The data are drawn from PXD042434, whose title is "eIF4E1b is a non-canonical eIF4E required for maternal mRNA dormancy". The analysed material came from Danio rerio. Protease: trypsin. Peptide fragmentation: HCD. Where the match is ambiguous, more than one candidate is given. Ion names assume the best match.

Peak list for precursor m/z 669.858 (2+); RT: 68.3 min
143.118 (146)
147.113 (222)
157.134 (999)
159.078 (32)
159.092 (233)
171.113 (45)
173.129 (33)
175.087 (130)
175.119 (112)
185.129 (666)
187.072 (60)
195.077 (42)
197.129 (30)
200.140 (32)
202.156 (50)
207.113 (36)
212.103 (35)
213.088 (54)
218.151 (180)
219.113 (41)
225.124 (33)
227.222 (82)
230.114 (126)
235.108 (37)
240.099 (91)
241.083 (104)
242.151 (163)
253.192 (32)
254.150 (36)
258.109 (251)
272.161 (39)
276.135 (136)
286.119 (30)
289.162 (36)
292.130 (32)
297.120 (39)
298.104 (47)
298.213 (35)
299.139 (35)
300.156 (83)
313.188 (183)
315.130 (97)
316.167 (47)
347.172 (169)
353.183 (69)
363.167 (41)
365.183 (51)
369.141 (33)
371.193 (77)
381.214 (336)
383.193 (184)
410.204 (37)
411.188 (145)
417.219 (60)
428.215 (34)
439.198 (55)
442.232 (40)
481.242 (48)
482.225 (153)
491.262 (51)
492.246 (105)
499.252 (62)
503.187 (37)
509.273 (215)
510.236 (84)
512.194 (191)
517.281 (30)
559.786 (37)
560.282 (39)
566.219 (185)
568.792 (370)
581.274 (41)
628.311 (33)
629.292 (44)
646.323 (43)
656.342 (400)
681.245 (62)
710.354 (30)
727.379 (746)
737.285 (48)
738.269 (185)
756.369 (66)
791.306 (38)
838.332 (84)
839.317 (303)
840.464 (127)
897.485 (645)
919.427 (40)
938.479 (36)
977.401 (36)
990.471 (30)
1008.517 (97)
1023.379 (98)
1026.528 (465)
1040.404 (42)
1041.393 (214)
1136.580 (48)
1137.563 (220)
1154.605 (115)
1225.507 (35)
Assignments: int(GI-CO) (143.118), y(1) (147.113), a(2) (157.134), int(EG-CO) (159.078), int(GI) (171.113), b(2) (185.129), int(EG) (187.072), y(2)-H2O (200.140), int(YA-CO) (207.113), y(2) (218.151), int(AF) (219.113), int(QE-CO) (230.114), int(YA) (235.108), int(QE-H2O) (240.099), int(LQ) (242.151), int(QE) (258.109), int(FQ) (276.135), int(QY) (292.130), int(QEG-H2O) (297.120), int(EGI) (300.156), b(3) (313.188), int(QEG) (315.130), int(AFQ) (347.172), int(LQE-H2O) (353.183), int(QYA) (363.167), int(LQE) (371.193), y(3) (381.214), int(LQEG) (428.215), int(FQY) (439.198), b(4) (442.232), b(5)-H2O (481.242), b(5)-NH3 (482.225), y(4)-H2O (491.262), y(4)-NH3 (492.246), b(5) (499.252), y(4) (509.273), int(AFQY) (510.236), y(10)-H2O^2+ (568.792), y(5) (656.342), y(6)-NH3 (710.354), y(6) (727.379), y(7) (840.464), y(8) (897.485), y(9)-H2O (1008.517), y(9) (1026.528), y(10)-H2O (1136.580), y(10)-NH3 (1137.563)
Peptide candidates:
  ALQEGIAFQYAK - 99%
Elemental formula: C62H95N15O18
Matched intensity: 68%
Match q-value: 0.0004